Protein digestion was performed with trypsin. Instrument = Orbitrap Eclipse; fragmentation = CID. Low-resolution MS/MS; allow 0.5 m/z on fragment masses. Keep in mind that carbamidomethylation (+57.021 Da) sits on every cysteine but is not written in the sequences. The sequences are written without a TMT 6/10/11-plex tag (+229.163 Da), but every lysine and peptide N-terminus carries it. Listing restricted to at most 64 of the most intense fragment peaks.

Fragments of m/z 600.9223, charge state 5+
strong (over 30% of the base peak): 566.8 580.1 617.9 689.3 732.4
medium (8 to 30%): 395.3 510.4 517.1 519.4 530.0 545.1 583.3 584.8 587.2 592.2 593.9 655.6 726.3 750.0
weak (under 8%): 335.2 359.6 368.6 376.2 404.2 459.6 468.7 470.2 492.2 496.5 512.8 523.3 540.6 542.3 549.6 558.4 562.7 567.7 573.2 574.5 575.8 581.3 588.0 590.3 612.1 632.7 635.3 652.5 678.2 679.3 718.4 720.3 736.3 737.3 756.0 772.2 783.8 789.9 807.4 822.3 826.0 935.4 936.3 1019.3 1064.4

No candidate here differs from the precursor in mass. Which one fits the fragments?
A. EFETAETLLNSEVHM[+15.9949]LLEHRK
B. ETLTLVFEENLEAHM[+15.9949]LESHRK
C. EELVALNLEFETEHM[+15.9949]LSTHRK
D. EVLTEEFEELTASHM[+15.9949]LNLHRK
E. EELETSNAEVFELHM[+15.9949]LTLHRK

Best fit: A

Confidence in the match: confident
Fragment ions: y1 = 376.2, b7^2+ = 519.4, y12^3+ = 580.1, y13^3+ = 617.9, b3 = 635.3, y14^3+ = 655.6, b10^2+ or y15^3+ = 689.3, b4-18 = 718.4, y16^3+ = 732.4, b4 = 736.3, b4 isotope = 737.3, b5 = 807.4